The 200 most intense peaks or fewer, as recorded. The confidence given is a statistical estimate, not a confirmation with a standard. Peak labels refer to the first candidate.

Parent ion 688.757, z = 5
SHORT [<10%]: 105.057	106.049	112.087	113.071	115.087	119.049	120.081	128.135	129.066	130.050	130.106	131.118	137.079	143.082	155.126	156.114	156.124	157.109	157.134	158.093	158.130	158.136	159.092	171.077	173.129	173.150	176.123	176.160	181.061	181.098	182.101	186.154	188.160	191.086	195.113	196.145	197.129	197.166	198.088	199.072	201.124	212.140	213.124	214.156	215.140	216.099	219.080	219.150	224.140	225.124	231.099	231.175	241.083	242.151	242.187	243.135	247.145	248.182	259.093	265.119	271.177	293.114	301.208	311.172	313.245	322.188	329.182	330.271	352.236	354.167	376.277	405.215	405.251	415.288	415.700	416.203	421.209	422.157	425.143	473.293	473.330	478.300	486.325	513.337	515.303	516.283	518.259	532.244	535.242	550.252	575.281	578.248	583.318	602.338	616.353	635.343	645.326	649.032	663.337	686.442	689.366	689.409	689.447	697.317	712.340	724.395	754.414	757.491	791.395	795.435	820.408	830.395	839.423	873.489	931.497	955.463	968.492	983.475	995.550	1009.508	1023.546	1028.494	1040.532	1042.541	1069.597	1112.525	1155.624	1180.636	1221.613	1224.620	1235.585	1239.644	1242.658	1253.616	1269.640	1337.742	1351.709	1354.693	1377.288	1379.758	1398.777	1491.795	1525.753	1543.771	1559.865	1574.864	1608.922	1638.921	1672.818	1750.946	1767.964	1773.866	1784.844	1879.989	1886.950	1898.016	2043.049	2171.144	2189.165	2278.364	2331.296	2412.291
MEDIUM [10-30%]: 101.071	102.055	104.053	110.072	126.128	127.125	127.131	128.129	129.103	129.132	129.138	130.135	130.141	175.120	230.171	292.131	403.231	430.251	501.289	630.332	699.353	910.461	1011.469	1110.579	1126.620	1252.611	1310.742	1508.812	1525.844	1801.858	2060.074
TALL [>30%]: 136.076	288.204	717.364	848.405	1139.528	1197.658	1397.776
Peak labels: y1 +R 175.120; y2 +L 288.204; y3 +D 403.231; y4 +D 518.259; y5 +G 575.281; y6 +H 712.340; y7 +K(+229.16) 1069.597; y8 +G 1126.620; y9 +A 1197.658; y10 +L 1310.742; y11 +S 1397.776; y12 +Q 1525.844; y13 +L 1638.921; y14 +E 1767.964; y16 +YE 2060.074; b11 1543.771; b12 +E 1672.818; b13 +E 1801.858; y1-H2O 157.109; y1-NH3 158.093; y2-NH3 271.177; y9-NH3 1180.636; y11-H2O 1379.758; y12-NH3 1508.812; y12-H2O^2 754.414; y14-NH3 1750.946; y15-NH3 1879.989; y16-NH3 2043.049; b11-H2O 1525.753; b13-NH3 1784.844; a13 1773.866; int. AG 129.066; int. SL-CO 173.129; int. SM-CO 191.086; int. QS-H2O 198.088; int. SL 201.124; int. QI-CO 214.156; int. EL-CO 215.140; int. QS 216.099; int. SM 219.080; int. EL-H2O 225.124; int. EE-CO 231.099; int. EE-H2O 241.083; int. QI 242.151; int. EL 243.135; int. EE 259.093; int. YE-CO 265.119; int. YQ 292.131; int. YE 293.114; int. LQS-H2O 311.172; int. LQS 329.182; int. YQI 405.215; int. GK(+229.16) 415.288; int. YEE 422.157; int. HGDD 425.143; int. AGK(+229.16) 486.325; int. YEEL 535.242; immonium Q 101.071; immonium E 102.055; immonium M 104.053; immonium H 110.072; immonium R-NH3 112.087; immonium Y 136.076; intact tag 230.171; reporter ion 126.128; reporter ion 127.125; reporter ion 127.131; reporter ion 128.129; reporter ion 128.135; reporter ion 129.132; reporter ion 129.138; reporter ion 130.135; reporter ion 130.141; immonium M isotope 105.057; immonium Y isotope 137.079; y1 isotope 176.123; intact tag isotope 231.175; y11 isotope 1398.777
Ranking:
#1 AEAESMYQIK(+229.16)YEELQSLAGK(+229.16)HGDDLR, 99%
Modifications: a TMT 6/10/11-plex tag on K10 and a TMT 6/10/11-plex tag on K20
Calculated monoisotopic mass: 3438.7495 Da
Share of listed intensity explained: 61%
Cleavages seen: 16 of 25
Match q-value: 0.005
Protein: Keratin, type II cytoskeletal 8 (KRT8, P05787)
Residues: 276-301
Organism: Homo sapiens
Precursor neutral mass: 3438.749 Da

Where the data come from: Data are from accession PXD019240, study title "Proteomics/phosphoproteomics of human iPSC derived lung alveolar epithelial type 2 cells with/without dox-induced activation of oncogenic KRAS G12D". Origin (species): Homo sapiens. The sample: strain: iPSC line with NKX2-1 GFP and SFTPC tdTomato reporters; material: iPSC-derived alveolar epithelial type 2 cells; genotype: doxycycline-inducible KRAS G12D in AAVS1; extract: whole proteome; tmt mix: doxycycline vs vehicle. The sample was digested using trypsin. The instrument in this experiment was Q Exactive HF-X. Fragment m/z values are singly charged equivalents where a charge could be assigned, and as recorded otherwise.